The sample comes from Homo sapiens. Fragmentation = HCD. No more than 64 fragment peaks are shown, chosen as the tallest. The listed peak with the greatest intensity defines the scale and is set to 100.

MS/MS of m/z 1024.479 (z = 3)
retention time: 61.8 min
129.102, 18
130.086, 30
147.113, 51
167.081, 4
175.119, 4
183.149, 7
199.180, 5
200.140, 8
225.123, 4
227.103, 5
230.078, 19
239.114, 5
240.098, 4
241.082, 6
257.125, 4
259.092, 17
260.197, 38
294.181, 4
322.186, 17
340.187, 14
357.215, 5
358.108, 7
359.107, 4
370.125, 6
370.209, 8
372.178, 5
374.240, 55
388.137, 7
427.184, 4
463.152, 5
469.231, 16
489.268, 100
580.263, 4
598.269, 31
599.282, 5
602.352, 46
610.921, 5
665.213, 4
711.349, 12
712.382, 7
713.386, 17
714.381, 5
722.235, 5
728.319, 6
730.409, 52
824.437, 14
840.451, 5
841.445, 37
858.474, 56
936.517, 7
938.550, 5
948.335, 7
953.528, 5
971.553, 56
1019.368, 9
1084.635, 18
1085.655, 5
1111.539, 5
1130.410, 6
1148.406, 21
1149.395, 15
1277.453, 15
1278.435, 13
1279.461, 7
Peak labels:
129.102	y1-H2O
130.086	y1-NH3
147.113	y1
227.103	int. PE
230.078	int. DN
241.082	int. EE-H2O
257.125	int. QQ
259.092	int. EE
260.197	y2
340.187	int. EPI
357.215	y3-NH3
358.108	b3-H2O
370.125	int. EEE-H2O
370.209	int. LQQ
372.178	int. IEE
374.240	y3
388.137	int. EEE
427.184	int. PEAE
463.152	b4
469.231	int. EEPI
489.268	y4
598.269	int. PIEEE
602.352	y5
665.213	b6
713.386	y6-NH3
722.235	b7
730.409	y6
840.451	y7-H2O
841.445	y7-NH3
858.474	y7
948.335	b9
971.553	y8
1019.368	b10
1084.635	y9
1130.410	b11-H2O
1148.406	b11
1277.453	b12
Putative peptide: EMDSDSGPEAEEPIEEELLLQQIDNIK
Reliability: confident
Monoisotopic mass: 3070.4176 Da | Explained intensity: 81%